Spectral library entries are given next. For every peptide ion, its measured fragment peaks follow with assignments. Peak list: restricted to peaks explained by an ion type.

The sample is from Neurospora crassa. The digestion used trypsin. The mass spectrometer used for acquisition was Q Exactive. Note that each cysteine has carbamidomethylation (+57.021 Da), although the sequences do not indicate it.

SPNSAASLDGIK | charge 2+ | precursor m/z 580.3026
101.108=3 <immonium K>
129.103=91 <y1-H2O>
130.087=43 <y1-NH3>
147.113=82 <y1>
157.098=25 <a2>
167.082=3 <b2-H2O>
185.093=15 <b2>
271.141=3 <a3>
273.121=2 <internal-NSA>
281.124=8 <b3-H2O>
282.107=3 <b3-NH3>
299.135=7 <b3>
299.208=3 <y3-H2O>
317.219=100 <y3>
368.155=4 <b4-H2O>
432.246=4 <y4>
545.333=4 <y5>
632.362=14 <y6>
703.403=16 <y7>
774.432=12 <y8>
861.459=10 <y9>
958.474=4 <y10-NH3>
975.501=12 <y10>
Probability: 95%

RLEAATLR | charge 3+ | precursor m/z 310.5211
102.056=52 <immonium E>
112.088=18 <immonium R-NH3>
157.109=8 <y1-H2O>
158.093=16 <y1-NH3>
175.119=100 <y1>
242.197=18 <a2>
253.167=5 <b2-NH3>
266.163=7 <y5²⁺>
270.193=45 <b2>
271.176=6 <y2-NH3>
288.203=34 <y2>
371.240=30 <a3>
381.225=7 <b3-H2O>
382.210=5 <b3-NH3>
389.253=36 <y3>
399.236=80 <b3>
442.278=44 <y4-H2O>
460.287=11 <y4>
470.273=34 <b4>
513.312=12 <y5-H2O>
Probability: 99%

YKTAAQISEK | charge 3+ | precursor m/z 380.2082
101.072=16 <immonium Q>
102.056=13 <immonium E>
129.103=100 <y1-H2O>
130.087=29 <y1-NH3>
136.076=53 <immonium Y>
147.113=36 <y1>
173.092=6 <y3-H2O²⁺>
258.145=12 <y2-H2O>
276.156=4 <y2>
292.167=3 <b2>
313.186=7 <internal-AQI>
329.182=3 <y6-H2O²⁺>
363.187=26 <y3>
476.272=11 <y4>
587.303=8 <y5-NH3>
847.449=2 <y8>
Probability: 98%

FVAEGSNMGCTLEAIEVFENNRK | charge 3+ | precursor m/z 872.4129
102.056=8 <immonium E>
104.054=3 <immonium M>
112.088=4 <immonium R-NH3>
120.081=100 <immonium F>
129.103=28 <y1-H2O>
130.087=4 <y1-NH3>
147.113=7 <y1>
219.150=49 <a2>
240.099=2 <internal-AEG-H2O>
247.144=24 <b2>
258.110=5 <internal-AEG>
318.182=6 <b3>
357.176=2 <internal-VAEG>
417.256=3 <y3>
531.306=5 <y4>
601.312=2 <y10-H2O²⁺>
660.340=5 <y5>
807.418=14 <y6>
906.477=9 <y7>
1035.523=12 <y8>
1148.620=7 <y9>
1219.651=6 <y10>
1348.686=5 <y11>
Probability: 99%

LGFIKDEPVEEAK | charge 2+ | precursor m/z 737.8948
101.108=2 <immonium K>
102.055=11 <immonium E>
120.081=100 <immonium F>
129.103=84 <y1-H2O>
130.087=16 <y1-NH3>
147.113=29 <y1>
169.134=8 <internal-PV-CO>
171.113=11 <b2>
177.103=3 <internal-GF-CO>
197.129=2 <internal-PV>
200.140=9 <y2-H2O>
201.124=7 <y2-NH3>
205.098=3 <internal-GF>
218.151=31 <y2>
229.118=2 <internal-VE>
242.186=9 <internal-IK>
259.093=3 <internal-EE>
318.182=54 <b3>
326.171=10 <internal-EPV>
329.183=11 <y3-H2O>
347.196=5 <y3>
403.271=8 <a4>
431.263=3 <b4>
441.202=2 <internal-DEPV>
450.745=2 <b8²⁺>
455.212=4 <internal-EPVE>
458.227=3 <y4-H2O>
476.237=15 <y4>
514.247=3 <y9-NH3²⁺>
522.764=8 <y9²⁺>
526.249=3 <internal-PVEEA>
672.360=25 <y6>
674.381=4 <b6>
681.352=4 <y12²⁺>
783.381=7 <y7-H2O>
801.398=12 <y7>
803.431=7 <b7>
916.428=28 <y8>
1044.523=33 <y9>
Probability: 99%

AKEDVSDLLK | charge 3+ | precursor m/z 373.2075
101.108=3 <immonium K>
102.056=3 <immonium E>
129.103=100 <y1-H2O>
130.087=47 <y1-NH3>
147.113=60 <y1>
187.145=6 <y3²⁺>
200.140=16 <b2>
222.608=5 <b4²⁺>
242.187=5 <y2-H2O>
260.198=36 <y2>
316.150=18 <internal-SDL>
329.182=5 <b3>
444.205=18 <b4>
488.307=17 <y4>
543.275=3 <b5>
575.337=16 <y5>
Probability: 99%